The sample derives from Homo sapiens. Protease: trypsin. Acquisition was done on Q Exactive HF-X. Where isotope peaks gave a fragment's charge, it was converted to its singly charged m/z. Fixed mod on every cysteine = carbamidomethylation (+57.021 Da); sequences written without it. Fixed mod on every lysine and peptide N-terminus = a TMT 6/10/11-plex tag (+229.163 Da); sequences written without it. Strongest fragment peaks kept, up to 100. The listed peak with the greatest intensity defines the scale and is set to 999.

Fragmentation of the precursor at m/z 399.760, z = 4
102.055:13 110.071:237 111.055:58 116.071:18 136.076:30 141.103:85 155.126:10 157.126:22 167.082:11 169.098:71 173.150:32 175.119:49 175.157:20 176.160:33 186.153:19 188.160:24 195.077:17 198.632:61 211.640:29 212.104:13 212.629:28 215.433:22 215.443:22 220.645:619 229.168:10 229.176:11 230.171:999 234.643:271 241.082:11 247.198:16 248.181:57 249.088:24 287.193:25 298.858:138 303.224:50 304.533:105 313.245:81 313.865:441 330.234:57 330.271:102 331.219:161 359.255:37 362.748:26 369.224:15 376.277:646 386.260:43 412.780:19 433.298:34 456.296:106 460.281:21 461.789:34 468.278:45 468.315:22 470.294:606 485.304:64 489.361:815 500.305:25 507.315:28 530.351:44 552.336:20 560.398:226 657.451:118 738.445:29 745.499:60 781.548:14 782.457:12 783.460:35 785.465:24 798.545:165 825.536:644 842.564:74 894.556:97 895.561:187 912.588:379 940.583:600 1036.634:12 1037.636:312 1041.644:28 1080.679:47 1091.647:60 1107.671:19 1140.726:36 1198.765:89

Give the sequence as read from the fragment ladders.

The precursor is at m/z 399.760, its charge is 4+, and its neutral mass is 1595.011 Da.

Stepping through the y ions from the C-terminus, beginning from water plus a proton (19.018):
y1 376.277: +357.259 = K(+229.16)
y2 489.361: +113.084 = L/I
y3 560.398: +71.037 = A
y4 657.451: +97.053 = P
Last y -> MH+ (whole peptide): 938.57 = an open gap

b series, N-terminal end first, starting from the mass of a proton (1.007):
b1 331.219: +330.212 = T with the terminal +229.16
b2 468.278: +137.059 = H
b3 825.536: +357.258 = K(+229.16)
b5 1036.634: +211.098 = possibly N + P
b6 1107.671: +71.037 = A
Beyond the last b ion, up to the whole peptide (MH+, less water): 470.34 = possibly K(+229.16) + L/I

From b 825.536, y 657.451 and the neutral mass: 114.04 = N

The matched sequence, THKNPALK, has a theoretical mass of 1595.013 Da. The masses do not tell L from I, so that choice is not read from the ladders.

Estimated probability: 99%
Fragment matches:
m/z 110.071: H immonium
m/z 141.103: PA-CO internal
m/z 169.098: PA internal
m/z 212.104: NP internal
m/z 230.171: cleaved tag
m/z 234.643: b2²⁺
m/z 303.224: a1
m/z 313.865: b4³⁺
m/z 331.219: b1
m/z 376.277: y1
m/z 468.278: b2
m/z 470.294: b4²⁺
m/z 489.361: y2
m/z 560.398: y3
m/z 657.451: y4
m/z 825.536: b3
m/z 1036.634: b5
m/z 1107.671: b6